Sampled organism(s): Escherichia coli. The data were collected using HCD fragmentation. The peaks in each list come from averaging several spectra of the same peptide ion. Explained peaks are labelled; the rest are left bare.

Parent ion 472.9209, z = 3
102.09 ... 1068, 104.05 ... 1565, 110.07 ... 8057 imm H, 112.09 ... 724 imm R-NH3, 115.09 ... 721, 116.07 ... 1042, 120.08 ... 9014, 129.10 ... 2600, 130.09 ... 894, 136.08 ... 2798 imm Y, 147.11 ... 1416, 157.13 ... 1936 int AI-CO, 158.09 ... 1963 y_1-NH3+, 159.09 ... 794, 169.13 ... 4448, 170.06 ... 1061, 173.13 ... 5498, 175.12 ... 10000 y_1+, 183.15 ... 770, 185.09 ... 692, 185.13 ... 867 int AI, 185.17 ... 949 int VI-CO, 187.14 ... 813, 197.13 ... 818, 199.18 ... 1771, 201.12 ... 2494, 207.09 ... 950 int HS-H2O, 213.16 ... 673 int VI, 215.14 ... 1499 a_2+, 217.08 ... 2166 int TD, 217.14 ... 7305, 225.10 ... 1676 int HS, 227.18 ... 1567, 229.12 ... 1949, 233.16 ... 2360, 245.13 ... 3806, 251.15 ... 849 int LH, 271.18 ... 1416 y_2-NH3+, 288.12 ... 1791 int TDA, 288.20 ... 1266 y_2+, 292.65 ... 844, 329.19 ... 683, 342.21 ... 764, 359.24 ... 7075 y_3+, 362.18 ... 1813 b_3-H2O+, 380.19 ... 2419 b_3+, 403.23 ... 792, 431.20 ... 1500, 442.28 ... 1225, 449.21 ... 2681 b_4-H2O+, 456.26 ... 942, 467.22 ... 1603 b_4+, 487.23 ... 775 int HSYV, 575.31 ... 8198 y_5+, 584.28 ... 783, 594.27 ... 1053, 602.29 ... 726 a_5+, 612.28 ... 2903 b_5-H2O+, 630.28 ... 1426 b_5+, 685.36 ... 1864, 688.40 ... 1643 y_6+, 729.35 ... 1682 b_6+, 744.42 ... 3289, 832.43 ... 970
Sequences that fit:
- ELHSYVITDAIR, secure, 99%
Mods: none; Calculated monoisotopic mass: 1415.7409 Da; Intensity explained: 51%; Bond coverage: 8 of 11; Residues the ladder does not order: E1-H3, T8-D9